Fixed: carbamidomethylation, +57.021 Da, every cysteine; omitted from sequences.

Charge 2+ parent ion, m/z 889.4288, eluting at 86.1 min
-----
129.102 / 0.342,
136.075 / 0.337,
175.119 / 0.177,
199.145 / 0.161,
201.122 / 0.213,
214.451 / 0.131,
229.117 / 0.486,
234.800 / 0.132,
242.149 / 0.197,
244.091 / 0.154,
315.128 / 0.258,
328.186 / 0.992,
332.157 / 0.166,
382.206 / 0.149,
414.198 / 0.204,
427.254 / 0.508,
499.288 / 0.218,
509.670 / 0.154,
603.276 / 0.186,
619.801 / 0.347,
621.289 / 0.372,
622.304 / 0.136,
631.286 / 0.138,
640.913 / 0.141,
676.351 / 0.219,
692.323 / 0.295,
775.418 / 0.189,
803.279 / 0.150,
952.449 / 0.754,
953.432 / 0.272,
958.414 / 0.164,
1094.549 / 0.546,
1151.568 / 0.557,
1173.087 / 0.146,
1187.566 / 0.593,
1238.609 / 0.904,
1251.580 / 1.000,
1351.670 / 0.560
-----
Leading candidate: LAGADVPAMPYAPTM(+15.99)EK [very likely]
Formula: C78H124N18O25S2
Calculated mass: 1776.8426 Da
Error: +0.2 ppm
Share of listed intensity explained: 38%
Bond coverage: 5 of 16
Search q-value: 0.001
Source protein: Branched-chain alpha-keto acid dehydrogenase E1 subunit (BATR1942_10325, A0ABM5LYK0)
Taxon: Bacillus atrophaeus
Precursor neutral mass: 1776.843 Da
Annotation: y5 621.29, y6 +A 692.32, y8 +PY 952.45, y11 +PAM 1251.58, b3 +LAG 242.15, y1-H2O 129.10, y5-H2O 603.28, y11-CH4SO 1187.57, internal GAD 244.09, internal AGAD 315.13, internal PYA 332.16, internal PAMPYA 631.29, immonium Y 136.08

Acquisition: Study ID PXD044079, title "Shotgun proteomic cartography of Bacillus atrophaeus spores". Organism of origin: Bacillus atrophaeus ATCC 9372. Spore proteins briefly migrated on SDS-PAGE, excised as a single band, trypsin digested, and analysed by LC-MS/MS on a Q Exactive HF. Sample details: strain: ATCC 9372; material: spores; extract: SDS-PAGE single band, trypsin digest. The digesting enzyme was trypsin. Data acquired on Q Exactive HF.